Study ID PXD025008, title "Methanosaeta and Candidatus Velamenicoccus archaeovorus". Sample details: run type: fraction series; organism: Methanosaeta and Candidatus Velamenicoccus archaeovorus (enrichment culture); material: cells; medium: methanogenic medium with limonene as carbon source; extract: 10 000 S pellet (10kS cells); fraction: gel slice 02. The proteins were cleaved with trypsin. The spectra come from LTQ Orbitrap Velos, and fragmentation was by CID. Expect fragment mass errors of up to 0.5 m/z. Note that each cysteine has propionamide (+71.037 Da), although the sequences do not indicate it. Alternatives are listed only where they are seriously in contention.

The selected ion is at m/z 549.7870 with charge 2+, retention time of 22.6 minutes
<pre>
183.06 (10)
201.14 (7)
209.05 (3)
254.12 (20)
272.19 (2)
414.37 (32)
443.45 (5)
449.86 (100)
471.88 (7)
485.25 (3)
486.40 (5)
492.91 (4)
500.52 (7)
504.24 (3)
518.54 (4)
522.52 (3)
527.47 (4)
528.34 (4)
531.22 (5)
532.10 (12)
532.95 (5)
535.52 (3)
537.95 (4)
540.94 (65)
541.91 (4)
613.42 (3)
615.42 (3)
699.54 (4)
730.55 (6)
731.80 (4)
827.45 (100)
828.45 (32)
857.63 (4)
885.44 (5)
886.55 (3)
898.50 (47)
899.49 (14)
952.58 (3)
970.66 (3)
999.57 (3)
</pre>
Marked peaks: 183.06 -> b2-H2O, 201.14 -> b2, 254.12 -> b3-H2O, 272.19 -> b3, 414.37 -> y7²⁺, 449.86 -> y8²⁺, 486.40 -> y4, 540.94 -> parent-H2O²⁺, 613.42 -> b6, 615.42 -> y5, 730.55 -> y6, 827.45 -> y7, 828.45 -> y7 isotope, 898.50 -> y8, 899.49 -> y8 isotope, 952.58 -> b9, 999.57 -> y9
Peptide call: VTAPDEPIEK (near certain, 99%)
Mods: none
Molecular formula: C48H79N11O18
Theoretical neutral mass: 1097.5605 Da
Error: -0.9 ppm
Share of listed intensity explained: 82%
Observed mass: 1097.559 Da
Residues whose order the peaks leave open: P7-E9